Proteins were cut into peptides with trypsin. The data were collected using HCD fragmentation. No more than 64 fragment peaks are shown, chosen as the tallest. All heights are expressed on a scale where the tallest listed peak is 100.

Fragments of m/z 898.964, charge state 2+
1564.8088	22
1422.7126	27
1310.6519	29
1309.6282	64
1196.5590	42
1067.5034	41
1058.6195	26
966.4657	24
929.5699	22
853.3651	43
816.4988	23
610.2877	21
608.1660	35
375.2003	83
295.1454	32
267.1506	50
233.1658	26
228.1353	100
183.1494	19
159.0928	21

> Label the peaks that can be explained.
  610.2877 y5
  853.3651 y7
  966.4657 y8
  1067.5034 y9
  1196.5590 y10
  1309.6282 y11
  1422.7126 y12
  228.1353 b2
  375.2003 b3

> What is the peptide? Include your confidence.
LNFILETLNENFSDK (99%)

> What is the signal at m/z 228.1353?
Peak at m/z 228.1353, assigned b2: the first 2 residues (LN), charge 1+.

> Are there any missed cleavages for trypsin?
No site was missed.

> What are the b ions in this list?
b2 and b3.